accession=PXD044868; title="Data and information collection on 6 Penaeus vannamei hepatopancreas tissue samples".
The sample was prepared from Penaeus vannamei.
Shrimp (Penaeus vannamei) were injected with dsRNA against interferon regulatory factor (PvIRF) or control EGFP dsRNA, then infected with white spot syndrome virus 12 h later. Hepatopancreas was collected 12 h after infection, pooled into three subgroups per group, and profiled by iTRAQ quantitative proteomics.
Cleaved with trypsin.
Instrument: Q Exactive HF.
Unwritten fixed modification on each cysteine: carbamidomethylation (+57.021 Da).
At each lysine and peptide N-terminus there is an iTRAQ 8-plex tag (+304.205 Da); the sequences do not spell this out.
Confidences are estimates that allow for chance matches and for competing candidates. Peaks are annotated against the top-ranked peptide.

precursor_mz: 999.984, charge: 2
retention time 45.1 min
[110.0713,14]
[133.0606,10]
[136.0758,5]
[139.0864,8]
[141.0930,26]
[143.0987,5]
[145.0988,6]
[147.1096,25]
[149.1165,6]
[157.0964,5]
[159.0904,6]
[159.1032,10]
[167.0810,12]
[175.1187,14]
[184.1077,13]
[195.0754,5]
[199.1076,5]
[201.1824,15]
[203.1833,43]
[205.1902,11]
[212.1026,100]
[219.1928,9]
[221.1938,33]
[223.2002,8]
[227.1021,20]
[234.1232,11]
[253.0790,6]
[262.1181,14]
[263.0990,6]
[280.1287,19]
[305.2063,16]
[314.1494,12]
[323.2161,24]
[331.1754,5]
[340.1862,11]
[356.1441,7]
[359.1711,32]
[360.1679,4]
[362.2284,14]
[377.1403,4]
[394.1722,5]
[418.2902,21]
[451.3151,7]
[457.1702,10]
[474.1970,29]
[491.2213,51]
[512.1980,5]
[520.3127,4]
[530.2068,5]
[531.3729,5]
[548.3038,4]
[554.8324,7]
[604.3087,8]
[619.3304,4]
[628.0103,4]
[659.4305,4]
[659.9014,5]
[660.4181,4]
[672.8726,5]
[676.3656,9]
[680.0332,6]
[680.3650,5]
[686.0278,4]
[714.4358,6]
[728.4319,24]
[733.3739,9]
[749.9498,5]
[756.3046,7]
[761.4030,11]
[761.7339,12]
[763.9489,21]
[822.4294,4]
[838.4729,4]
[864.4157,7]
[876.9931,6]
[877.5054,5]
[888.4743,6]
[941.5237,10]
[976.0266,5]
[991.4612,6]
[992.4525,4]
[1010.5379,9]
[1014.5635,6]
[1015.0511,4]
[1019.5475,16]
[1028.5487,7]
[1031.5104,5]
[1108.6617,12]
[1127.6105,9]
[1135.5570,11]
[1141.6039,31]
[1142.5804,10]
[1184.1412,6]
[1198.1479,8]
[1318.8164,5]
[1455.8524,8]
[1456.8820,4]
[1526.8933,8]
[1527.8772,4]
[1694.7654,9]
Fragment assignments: 159.0904 imm W; 175.1187 y1; 362.2284 b1; 619.3304 b3; 733.3739 b4; 822.4294 y6; 864.4157 b5; 991.4612 prec-17^2+; 1135.5570 y9
Putative peptide: GEQNMPSEFNVWTR
Assignment confidence: 90%
Also possible: none found
Modifications: only the fixed ones
Molecular formula: C80[13C]7H131N24[15N]O27S
Matched intensity: 7%
Bonds covered: 6 of 13
Precursor neutral mass: 1997.953 Da